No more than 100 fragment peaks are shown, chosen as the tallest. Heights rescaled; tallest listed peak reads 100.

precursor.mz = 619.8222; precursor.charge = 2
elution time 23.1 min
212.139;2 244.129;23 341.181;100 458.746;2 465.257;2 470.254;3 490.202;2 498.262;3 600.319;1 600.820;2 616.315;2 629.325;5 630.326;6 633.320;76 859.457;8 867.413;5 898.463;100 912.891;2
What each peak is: 341.181 b(3) | 898.463 y(6) | 244.129 b(2) | 498.262 y(7)^2
Peptide call: DKPWFDFRK
Chance of being right: 0.45
Alternative assignments: none of these, probability 0.55
Precursor neutral mass: 1237.630 Da

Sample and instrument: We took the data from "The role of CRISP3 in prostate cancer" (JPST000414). The sample analysed here came from Homo sapiens. The study asks how the secreted protein CRISP3 affects prostate cancer cells. PC3 cells were treated with purified human recombinant CRISP3 or vehicle control for 4 hours, and whole-cell proteomes were measured by data-independent acquisition. Sample details: strain: PC3; material: cells; time: 4 hours; extract: whole cell protein. For digestion, trypsin was used. The instrument in this experiment was Q Exactive Plus.